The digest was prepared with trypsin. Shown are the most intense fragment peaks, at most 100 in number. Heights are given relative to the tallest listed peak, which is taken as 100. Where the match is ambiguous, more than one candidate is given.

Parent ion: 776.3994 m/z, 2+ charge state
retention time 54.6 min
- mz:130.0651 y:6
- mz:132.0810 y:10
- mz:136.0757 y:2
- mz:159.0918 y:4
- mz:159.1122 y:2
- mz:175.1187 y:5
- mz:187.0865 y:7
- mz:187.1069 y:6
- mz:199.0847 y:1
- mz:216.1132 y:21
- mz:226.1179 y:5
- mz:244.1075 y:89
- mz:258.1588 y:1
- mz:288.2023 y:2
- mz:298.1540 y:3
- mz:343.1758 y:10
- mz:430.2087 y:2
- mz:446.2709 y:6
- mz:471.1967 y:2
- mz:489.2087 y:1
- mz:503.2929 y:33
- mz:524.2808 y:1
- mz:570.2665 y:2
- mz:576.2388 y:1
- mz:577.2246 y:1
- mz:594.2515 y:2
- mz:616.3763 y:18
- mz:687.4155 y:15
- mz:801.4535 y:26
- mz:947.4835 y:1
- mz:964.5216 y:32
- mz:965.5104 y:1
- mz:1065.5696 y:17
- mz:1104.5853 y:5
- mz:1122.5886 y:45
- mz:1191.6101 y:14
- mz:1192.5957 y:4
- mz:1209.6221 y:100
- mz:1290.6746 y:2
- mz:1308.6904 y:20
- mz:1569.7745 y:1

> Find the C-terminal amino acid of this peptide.
R, arginine.

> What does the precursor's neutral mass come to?
Mass (neutral) 1550.784 Da, computed as (m/z − 1.00728) × 2.

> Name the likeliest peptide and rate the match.
GWVSGTYNAIGGTIR, probability 99%

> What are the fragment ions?
136.0757 (Y immonium), 159.0918 (W immonium), 159.1122 (int VS-CO), 175.1187 (y1), 187.1069 (int VS), 216.1132 (a2), 244.1075 (b2), 288.2023 (y2), 343.1758 (b3), 430.2087 (b4), 446.2709 (y4), 503.2929 (y5), 524.2808 (y10-H2O 2+), 570.2665 (b6-H2O), 616.3763 (y6), 687.4155 (y7), 801.4535 (y8), 964.5216 (y9), 1065.5696 (y10), 1104.5853 (y11-H2O), 1122.5886 (y11), 1191.6101 (y12-H2O), 1192.5957 (y12-NH3), 1209.6221 (y12), 1290.6746 (y13-H2O), 1308.6904 (y13)

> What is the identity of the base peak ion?
That peak, m/z 1209.6221, is y12: the last 12 residues (SGTYNAIGGTIR), charge 1+.